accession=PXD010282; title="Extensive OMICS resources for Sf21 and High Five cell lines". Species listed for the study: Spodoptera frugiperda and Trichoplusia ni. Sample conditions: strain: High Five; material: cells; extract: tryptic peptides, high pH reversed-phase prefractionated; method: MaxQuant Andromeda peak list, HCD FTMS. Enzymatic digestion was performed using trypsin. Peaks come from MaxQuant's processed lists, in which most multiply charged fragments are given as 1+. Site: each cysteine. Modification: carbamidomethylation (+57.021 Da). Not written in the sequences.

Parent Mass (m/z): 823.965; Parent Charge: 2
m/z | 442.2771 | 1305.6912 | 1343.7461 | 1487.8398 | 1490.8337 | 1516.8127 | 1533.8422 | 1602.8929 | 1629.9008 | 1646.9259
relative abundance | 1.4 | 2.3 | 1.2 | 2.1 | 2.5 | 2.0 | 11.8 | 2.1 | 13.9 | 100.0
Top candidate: RFGLLLTQQPEPIL, carrying a sodium ion in place of a proton (+21.982 Da) at an undetermined site [possible, 40%] or none of these [possible, 60%]
Neutral mass: 1645.915 Da
Marked peaks: 1343.75 y(12), 1490.83 y(13) +F, 1305.69 b(11), 1646.93 precursor